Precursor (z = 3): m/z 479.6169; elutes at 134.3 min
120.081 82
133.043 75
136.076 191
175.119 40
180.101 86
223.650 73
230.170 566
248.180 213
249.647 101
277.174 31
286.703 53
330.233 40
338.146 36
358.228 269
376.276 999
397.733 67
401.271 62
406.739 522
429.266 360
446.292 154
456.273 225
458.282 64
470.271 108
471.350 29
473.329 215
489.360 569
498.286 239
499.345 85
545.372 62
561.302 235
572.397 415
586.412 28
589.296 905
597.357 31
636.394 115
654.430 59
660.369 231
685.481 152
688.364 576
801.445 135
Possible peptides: {"(+229.16)-QAC(+57.02)VLM(+15.99)IK(+229.16)": 0.99}
Mods: a TMT 6/10/11-plex tag on the N-terminus, carbamidomethylation on C3, oxidation on M6 and a TMT 6/10/11-plex tag on K8
Elemental formula: C57[13C]8H115N13[15N]2O16S2
Theoretical neutral mass: 1435.8297 Da
Mass error: -0.6 ppm
Explained intensity: 68%
Bonds covered: 7 of 7
Source protein: Myosin-9 (MYH9, P35579)
Species: Homo sapiens
Precursor neutral mass: 1435.829 Da
Order not fixed by the main ion series: none
Matched peaks:
120.081 82 none
133.043 75 C(cam) immonium
136.076 191 none
175.119 40 none
180.101 86 none
223.650 73 none
230.170 566 intact tag
248.180 213 none
249.647 101 none
277.174 31 none
286.703 53 none
330.233 40 a1+
338.146 36 none
358.228 269 b1+
376.276 999 y1+
397.733 67 none
401.271 62 a2+
406.739 522 none
429.266 360 b2+
446.292 154 none
456.273 225 none
458.282 64 parent-CH4SO+++
470.271 108 none
471.350 29 y2-H2O+
473.329 215 none
489.360 569 y2+
498.286 239 none
499.345 85 none
545.372 62 none
561.302 235 a3+
572.397 415 y3-CH4SO+
586.412 28 none
589.296 905 b3+
597.357 31 none
636.394 115 y3+
654.430 59 none
660.369 231 a4+
685.481 152 y4-CH4SO+
688.364 576 b4+
801.445 135 b5+

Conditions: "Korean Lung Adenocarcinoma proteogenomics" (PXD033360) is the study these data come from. This one is from Homo sapiens. Conditions of this sample: material: lung tissue; clinical group: never-smoker lung adenocarcinoma without EGFR or ALK alteration; extract: tryptic peptides, high-pH reversed-phase fraction, global proteome; fraction: 14. The digest was prepared with trypsin. The mass spectrometer used was Q Exactive, with HCD as the fragmentation method.